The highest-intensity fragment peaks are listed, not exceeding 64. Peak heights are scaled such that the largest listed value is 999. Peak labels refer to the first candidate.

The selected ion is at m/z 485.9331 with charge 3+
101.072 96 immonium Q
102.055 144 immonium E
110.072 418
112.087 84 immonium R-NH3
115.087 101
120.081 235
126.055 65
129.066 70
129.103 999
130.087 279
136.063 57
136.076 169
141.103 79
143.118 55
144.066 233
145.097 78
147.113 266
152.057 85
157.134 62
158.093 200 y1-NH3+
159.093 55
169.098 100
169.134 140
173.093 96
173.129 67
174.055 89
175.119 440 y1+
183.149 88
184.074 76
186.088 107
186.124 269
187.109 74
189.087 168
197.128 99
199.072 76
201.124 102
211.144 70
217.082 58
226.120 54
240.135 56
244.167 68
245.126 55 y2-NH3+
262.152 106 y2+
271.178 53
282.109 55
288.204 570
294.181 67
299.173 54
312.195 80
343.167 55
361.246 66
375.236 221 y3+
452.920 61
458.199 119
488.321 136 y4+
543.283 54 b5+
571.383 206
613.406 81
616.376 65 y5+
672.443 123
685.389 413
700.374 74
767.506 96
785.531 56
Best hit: LKDGEPAEQILSR
Confidence in the match: fairly confident
Elemental formula: C62H106N18O22
Precursor mass error: +3.1 ppm
Explained intensity: 18%
Bond coverage: 6 of 12
Source protein: Leucine--tRNA ligase, cytoplasmic (leu-6, P10857)
Location: 1041-1053
Protein's organism: Neurospora crassa
Residues whose order the peaks leave open: L1-E5, P6-E8

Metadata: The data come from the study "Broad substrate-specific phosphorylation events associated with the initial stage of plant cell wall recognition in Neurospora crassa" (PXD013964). The sample was obtained from Neurospora crassa. Proteolysis was carried out with trypsin. MS instrument: Q Exactive.